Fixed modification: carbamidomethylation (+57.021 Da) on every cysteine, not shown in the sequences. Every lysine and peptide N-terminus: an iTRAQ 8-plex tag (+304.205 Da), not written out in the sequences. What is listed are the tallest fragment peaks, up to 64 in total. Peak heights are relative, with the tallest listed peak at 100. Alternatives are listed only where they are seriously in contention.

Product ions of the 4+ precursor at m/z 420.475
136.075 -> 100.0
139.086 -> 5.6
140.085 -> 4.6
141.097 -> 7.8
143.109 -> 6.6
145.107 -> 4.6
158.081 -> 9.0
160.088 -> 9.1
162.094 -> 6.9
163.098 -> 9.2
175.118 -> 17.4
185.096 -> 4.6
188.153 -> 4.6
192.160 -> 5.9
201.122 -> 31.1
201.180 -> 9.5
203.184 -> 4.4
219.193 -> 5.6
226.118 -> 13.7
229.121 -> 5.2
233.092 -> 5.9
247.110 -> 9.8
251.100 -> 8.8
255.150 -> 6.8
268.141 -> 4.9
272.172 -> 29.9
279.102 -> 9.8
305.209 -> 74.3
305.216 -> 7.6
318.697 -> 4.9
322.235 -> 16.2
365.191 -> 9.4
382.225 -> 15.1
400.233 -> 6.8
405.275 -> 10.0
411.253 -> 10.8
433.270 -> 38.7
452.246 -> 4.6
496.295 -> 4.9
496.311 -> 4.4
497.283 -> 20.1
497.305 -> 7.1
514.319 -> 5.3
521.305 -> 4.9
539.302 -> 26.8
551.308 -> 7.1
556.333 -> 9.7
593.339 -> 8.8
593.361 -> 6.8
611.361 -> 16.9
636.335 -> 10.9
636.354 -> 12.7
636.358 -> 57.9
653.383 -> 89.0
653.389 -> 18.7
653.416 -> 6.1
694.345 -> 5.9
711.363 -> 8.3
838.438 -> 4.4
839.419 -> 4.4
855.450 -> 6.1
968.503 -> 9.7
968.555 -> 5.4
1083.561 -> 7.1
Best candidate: QYDISDPQRPR, probability 0.99
Modifications: only the fixed ones
Calculated monoisotopic mass: 1677.8741 Da
Explained intensity: 52%
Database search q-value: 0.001
Observed mass: 1677.871 Da
Assigned peaks: 136.075 = immonium Y | 175.118 = y1 | 201.122 = internal IS | 226.118 = internal PQ | 272.172 = y2 | 305.216 = intact tag | 405.275 = a1 | 411.253 = y3-NH3 | 433.270 = b1 | 539.302 = y4-NH3 | 556.333 = y4 | 636.358 = y5-NH3 | 653.383 = y5 | 694.345 = b3-NH3 | 711.363 = b3 | 855.450 = y7 | 1083.561 = y9

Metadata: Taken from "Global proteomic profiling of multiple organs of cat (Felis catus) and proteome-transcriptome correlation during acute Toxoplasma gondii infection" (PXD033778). The origin of the sample is Felis catus. Sample conditions: time: 7 days post-infection. Proteins were proteolysed with trypsin. Spectra were acquired on TripleTOF 5600.